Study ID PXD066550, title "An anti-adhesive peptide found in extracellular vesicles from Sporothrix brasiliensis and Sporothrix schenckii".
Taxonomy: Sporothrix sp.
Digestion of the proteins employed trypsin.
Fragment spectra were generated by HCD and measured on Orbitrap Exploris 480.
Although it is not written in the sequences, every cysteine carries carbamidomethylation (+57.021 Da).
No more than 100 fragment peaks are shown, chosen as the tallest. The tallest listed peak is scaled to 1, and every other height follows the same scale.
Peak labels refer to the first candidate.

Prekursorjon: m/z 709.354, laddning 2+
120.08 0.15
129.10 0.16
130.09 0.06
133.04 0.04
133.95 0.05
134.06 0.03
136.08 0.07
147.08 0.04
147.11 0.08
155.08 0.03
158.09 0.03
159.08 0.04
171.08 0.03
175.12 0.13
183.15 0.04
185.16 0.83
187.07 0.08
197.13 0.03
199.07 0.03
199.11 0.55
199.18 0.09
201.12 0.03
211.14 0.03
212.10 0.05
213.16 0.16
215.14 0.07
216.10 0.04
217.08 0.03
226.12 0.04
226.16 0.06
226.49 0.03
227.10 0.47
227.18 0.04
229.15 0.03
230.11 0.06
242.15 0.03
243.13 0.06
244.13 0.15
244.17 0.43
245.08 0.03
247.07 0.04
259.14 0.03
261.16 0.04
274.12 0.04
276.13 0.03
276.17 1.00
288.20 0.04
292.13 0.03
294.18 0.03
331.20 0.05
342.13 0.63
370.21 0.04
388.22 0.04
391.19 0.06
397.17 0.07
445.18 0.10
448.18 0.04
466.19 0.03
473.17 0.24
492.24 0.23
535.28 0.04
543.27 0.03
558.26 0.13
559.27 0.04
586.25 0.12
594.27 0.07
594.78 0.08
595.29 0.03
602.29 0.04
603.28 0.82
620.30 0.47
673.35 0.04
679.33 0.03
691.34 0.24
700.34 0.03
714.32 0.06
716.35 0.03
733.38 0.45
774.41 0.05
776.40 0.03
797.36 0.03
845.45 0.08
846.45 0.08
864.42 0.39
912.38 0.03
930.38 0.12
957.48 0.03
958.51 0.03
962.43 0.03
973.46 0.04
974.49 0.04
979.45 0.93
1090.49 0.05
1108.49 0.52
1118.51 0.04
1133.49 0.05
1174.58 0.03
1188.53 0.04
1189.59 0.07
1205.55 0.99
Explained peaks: 175.12 = y1, 276.17 = y2, 391.19 = y3, 492.24 = y4, 620.30 = y5, 733.38 = y6, 864.42 = y7, 979.45 = y8, 1108.49 = y9, 1205.55 = y10, 603.28 = y10++, 213.16 = b2, 158.09 = y1-NH3, 259.14 = y2-NH3, 602.29 = y5-H2O, 962.43 = y8-NH3, 1090.49 = y9-H2O, 1188.53 = y10-NH3, 594.27 = y10-H2O++, 185.16 = a2, 183.15 = internal-IP-CO, 199.07 = internal-TD-H2O, 199.11 = internal-PE-CO, 211.14 = internal-IP, 212.10 = internal-QT-H2O, 217.08 = internal-TD, 227.10 = internal-PE, 230.11 = internal-QT, 242.15 = internal-LQ, 245.08 = internal-ED, 247.07 = internal-DM, 342.13 = internal-PED, 473.17 = internal-PEDM, 586.25 = internal-PEDML, 714.32 = internal-PEDMLQ, 594.78 = y10-H2O++ isotope
Match: VIPEDMLQTDTR
Estimated confidence: high, 99%
Mods: none; Molecular formula: C59H100N16O22S; Intensity explained: 71%; Precursor neutral mass: 1416.693 Da; Order not fixed by the main ion series: V1-I2